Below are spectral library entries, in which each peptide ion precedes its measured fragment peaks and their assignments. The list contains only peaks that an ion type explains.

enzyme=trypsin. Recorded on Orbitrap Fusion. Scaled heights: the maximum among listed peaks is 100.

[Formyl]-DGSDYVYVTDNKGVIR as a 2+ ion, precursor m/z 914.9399
#1 (175.117, 7) "y_1"
#2 (235.142, 4) "int YV-CO"
#3 (263.137, 4) "int YV"
#4 (270.071, 5) "b_3-H2O"
#5 (288.080, 3) "b_3"
#6 (288.201, 4) "y_2"
#7 (385.097, 28) "b_4-H2O"
#8 (403.108, 35) "b_4"
#9 (444.291, 8) "y_4"
#10 (501.289, 4) "y_9++"
#11 (538.177, 24) "a_5"
#12 (548.164, 4) "b_5-H2O"
#13 (566.172, 67) "b_5"
#14 (572.392, 2) "y_5"
#15 (582.822, 19) "y_10++"
#16 (632.355, 13) "y_11++"
#17 (647.231, 3) "b_6-H2O"
#18 (665.241, 48) "b_6"
#19 (686.430, 24) "y_6"
#20 (713.888, 17) "y_12++"
#21 (771.396, 3) "y_13++"
#22 (801.454, 14) "y_7"
#23 (810.290, 3) "b_7-H2O"
#24 (828.304, 12) "b_7"
#25 (843.427, 9) "y_15++"
#26 (885.474, 4) "y_8-NH3"
#27 (902.504, 66) "y_8"
#28 (927.373, 3) "b_8"
#29 (1001.573, 53) "y_9"
#30 (1147.609, 6) "y_10-NH3"
#31 (1164.636, 100) "y_10"
#32 (1263.705, 22) "y_11"
Est. probability: 0.90